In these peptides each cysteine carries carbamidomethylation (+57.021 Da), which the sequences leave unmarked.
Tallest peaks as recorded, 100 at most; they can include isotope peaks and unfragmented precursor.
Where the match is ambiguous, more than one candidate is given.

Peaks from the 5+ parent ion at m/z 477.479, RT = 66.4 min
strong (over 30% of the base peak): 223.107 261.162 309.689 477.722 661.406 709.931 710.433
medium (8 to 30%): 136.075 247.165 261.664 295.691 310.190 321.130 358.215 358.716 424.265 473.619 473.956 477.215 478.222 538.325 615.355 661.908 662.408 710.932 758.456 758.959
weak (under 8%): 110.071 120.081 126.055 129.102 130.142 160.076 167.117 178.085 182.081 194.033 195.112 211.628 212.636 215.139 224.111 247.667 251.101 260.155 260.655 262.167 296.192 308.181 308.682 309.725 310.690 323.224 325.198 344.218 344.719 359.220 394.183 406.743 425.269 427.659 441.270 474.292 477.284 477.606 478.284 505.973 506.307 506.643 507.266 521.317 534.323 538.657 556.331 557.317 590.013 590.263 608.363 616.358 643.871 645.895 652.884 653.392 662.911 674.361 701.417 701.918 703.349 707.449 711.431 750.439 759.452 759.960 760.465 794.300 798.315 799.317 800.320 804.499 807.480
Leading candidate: SYPARVPPPPPIARAVVPSKRQ
Chance of being right: 0.99
Alternatives: none
Mods: none | Chemical formula: C109H179N33O27 | Monoisotopic mass: 2382.3648 Da | Share of listed intensity explained: 47% | Cleavages seen: 9 of 21 | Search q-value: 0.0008 | Protein: Heterogeneous nuclear ribonucleoproteins C1/C2 (HNRNPC, P07910) | Termini: one end was not made by the enzyme
Ions assigned: 136.075 is imm. Y, 167.117 is internal PP-CO, 195.112 is internal PP, 223.107 is a2, 224.111 is a2 iso1, 251.101 is b2, 308.181 is y5++, 325.198 is internal PAR, 424.265 is internal PARV, 425.269 is internal PARV iso1, 441.270 is y12+++, 473.619 is y13+++, 473.956 is y13+++ iso1, 474.292 is y13+++ iso2, 505.973 is y14+++, 506.307 is y14+++ iso1, 506.643 is y14+++ iso2, 521.317 is internal PARVP, 538.325 is y15+++, 538.657 is y15+++ iso1, 556.331 is y10++, 557.317 is b16+++, 615.355 is y5, 616.358 is y5 iso1, 652.884 is y12-NH3++, 653.392 is y12-NH3++ iso1, 661.406 is y12++, 661.908 is y12++ iso1, 662.408 is y12++ iso2, 662.911 is y12++ iso3, 674.361 is b6, 701.417 is y13-NH3++, 701.918 is y13-NH3++ iso1, 709.931 is y13++, 710.433 is y13++ iso1, 710.932 is y13++ iso2, 711.431 is y13++ iso3, 758.456 is y14++, 758.959 is y14++ iso1

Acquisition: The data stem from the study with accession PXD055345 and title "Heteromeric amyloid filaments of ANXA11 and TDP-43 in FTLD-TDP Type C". The sample originates from Homo sapiens. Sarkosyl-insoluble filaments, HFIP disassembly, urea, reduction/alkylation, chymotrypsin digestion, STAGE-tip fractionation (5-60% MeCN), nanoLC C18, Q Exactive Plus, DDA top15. Experimental condition: material: prefrontal cortex, sarkosyl-insoluble filament extract; clinical group: FTLD-TDP type C; extract: sarkosyl-insoluble, chymotrypsin digest; fraction: 5. The proteins had been digested by chymotrypsin. The mass spectrometer used was Q Exactive Plus, with HCD as the fragmentation method.